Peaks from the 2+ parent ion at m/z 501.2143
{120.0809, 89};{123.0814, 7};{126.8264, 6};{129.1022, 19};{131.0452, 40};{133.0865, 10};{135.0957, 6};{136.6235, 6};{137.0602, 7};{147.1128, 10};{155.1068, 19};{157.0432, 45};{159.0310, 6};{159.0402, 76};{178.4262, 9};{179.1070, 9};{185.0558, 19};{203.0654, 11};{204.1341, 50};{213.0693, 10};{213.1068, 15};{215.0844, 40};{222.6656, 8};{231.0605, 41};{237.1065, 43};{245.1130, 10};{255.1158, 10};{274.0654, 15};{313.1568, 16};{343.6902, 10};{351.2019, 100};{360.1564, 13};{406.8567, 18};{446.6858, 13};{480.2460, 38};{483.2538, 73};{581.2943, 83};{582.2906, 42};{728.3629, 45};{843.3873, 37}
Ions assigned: 147.11 y_1, 204.13 y_2, 351.20 y_3, 480.25 y_4, 581.29 y_5, 728.36 y_6, 843.39 y_7, 159.04 b_1, 274.07 b_2, 129.10 y_1-H2O, 131.05 a_1, 120.08 Imm-F
Best match: [Carbamyl]-DDFTEFGK
Assignment confidence: 99%
Modified residues: carbamylation on the N-terminus | Mass error: +0.3 ppm | Share of listed intensity explained: 54% | Bond coverage: 7 of 7 | Source protein: Eukaryotic translation initiation factor 3 subunit J (EIF3J, O75822) | Residues: 154-161 | Order taken from the database: none

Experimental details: Organism: Homo sapiens. HEK293 protein digest; peptides focused on 7 cm IPG strips (pH 3-10 linear or other gradients), strips cut into pieces, peptides eluted and analysed by LC-MS/MS on a Q Exactive. Sample details: run type: fraction series; strain: HEK293; material: cells; fraction: 02. The digest was prepared with trypsin. The fragments were produced by HCD.